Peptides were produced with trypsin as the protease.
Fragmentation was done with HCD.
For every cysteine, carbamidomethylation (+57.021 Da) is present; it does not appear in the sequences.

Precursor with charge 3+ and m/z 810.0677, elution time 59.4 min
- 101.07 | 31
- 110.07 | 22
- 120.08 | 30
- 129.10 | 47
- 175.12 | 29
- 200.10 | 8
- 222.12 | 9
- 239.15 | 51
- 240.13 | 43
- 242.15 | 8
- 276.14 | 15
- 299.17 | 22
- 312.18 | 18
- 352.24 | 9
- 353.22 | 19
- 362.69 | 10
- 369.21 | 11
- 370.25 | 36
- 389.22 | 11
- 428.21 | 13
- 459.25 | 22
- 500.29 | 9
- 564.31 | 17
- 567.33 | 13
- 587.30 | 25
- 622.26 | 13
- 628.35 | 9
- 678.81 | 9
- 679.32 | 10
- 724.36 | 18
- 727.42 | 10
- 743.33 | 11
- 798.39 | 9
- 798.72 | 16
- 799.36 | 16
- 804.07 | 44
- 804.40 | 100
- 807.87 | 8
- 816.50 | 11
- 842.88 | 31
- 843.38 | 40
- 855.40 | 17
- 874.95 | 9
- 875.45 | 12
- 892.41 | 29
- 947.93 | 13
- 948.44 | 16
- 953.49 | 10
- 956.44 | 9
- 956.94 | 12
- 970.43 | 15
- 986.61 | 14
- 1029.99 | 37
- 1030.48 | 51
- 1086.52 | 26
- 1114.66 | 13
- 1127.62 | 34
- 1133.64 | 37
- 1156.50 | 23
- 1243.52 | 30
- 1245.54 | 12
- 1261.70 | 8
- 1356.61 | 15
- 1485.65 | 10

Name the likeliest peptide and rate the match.
QKIFQVAQELSGEDMHQFHR
Estimated probability: 99%

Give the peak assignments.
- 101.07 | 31 a1
- 110.07 | 22 immonium H
- 120.08 | 30 immonium F
- 129.10 | 47 unknown
- 175.12 | 29 y1
- 200.10 | 8 int AQ
- 222.12 | 9 unknown
- 239.15 | 51 b2-H2O
- 240.13 | 43 b2-NH3
- 242.15 | 8 unknown
- 276.14 | 15 int FQ
- 299.17 | 22 int QVA
- 312.18 | 18 y2
- 352.24 | 9 b3-H2O
- 353.22 | 19 b3-NH3
- 362.69 | 10 y5++
- 369.21 | 11 unknown
- 370.25 | 36 b3
- 389.22 | 11 int IFQ
- 428.21 | 13 y6++
- 459.25 | 22 y3
- 500.29 | 9 b4-NH3
- 564.31 | 17 unknown
- 567.33 | 13 unknown
- 587.30 | 25 y4
- 622.26 | 13 unknown
- 628.35 | 9 b5-NH3
- 678.81 | 9 y11++
- 679.32 | 10 y11++ iso1
- 724.36 | 18 y5
- 727.42 | 10 b6-NH3
- 743.33 | 11 y12++
- 798.39 | 9 unknown
- 798.72 | 16 unknown
- 799.36 | 16 unknown
- 804.07 | 44 parent-H2O+++
- 804.40 | 100 parent-NH3+++
- 807.87 | 8 unknown
- 816.50 | 11 unknown
- 842.88 | 31 y14++
- 843.38 | 40 y14++ iso1
- 855.40 | 17 y6
- 874.95 | 9 unknown
- 875.45 | 12 unknown
- 892.41 | 29 y15++
- 947.93 | 13 y16-NH3++
- 948.44 | 16 y16-NH3++ iso1
- 953.49 | 10 unknown
- 956.44 | 9 y16++
- 956.94 | 12 y16++ iso1
- 970.43 | 15 y7
- 986.61 | 14 unknown
- 1029.99 | 37 y17++
- 1030.48 | 51 unknown
- 1086.52 | 26 y18++
- 1114.66 | 13 unknown
- 1127.62 | 34 unknown
- 1133.64 | 37 unknown
- 1156.50 | 23 y9
- 1243.52 | 30 y10
- 1245.54 | 12 unknown
- 1261.70 | 8 unknown
- 1356.61 | 15 y11
- 1485.65 | 10 y12